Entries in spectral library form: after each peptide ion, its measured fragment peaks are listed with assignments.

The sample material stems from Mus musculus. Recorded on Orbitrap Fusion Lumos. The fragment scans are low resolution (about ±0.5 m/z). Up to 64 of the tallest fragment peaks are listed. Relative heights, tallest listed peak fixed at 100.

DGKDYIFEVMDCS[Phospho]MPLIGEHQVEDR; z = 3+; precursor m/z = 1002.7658
	129.2|31
	159.1|18
	169.2|10
	173.1|17 (b2)
	175.2|55 (y1)
	183.1|31
	211.1|31
	217.1|11
	221.2|11
	235.1|16
	249.1|15
	266.1|16
	277.2|24
	279.0|15
	283.1|17 (b3-H2O)
	290.2|41 (y2 or b5^2+)
	301.1|17 (b3)
	324.1|13
	349.1|11
	358.2|14
	392.4|32 (y6^2+)
	396.2|10
	398.2|14 (b4-H2O)
	402.4|11
	416.1|41 (b4)
	417.0|12 (b4 13C)
	419.2|34 (y3)
	452.0|11
	464.3|14
	473.1|12
	483.0|12
	485.3|25
	515.2|14
	518.2|27 (y4)
	541.6|16
	551.2|17 (a5)
	566.3|12
	579.2|23 (b5)
	602.3|12
	609.0|12
	629.2|16
	638.0|12
	646.4|46 (y5)
	647.2|60 (y16^3+ or y11^2+)
	664.3|25 (a6)
	665.3|12
	680.3|15
	692.4|19 (b6)
	775.5|12
	783.3|34 (y6)
	784.4|19 (y6 13C)
	839.3|11 (b7)
	840.2|10
	912.4|16 (y7)
	969.4|100 (y8)
	970.4|33
	971.4|12
	1082.5|35 (y9)
	1083.5|18 (y9 13C)
	1195.5|14 (y10)
	1196.5|11 (y10 13C)
	1292.6|42 (y11)
	1293.7|42 (y11 13C)
	1294.7|13
Probability: 0.99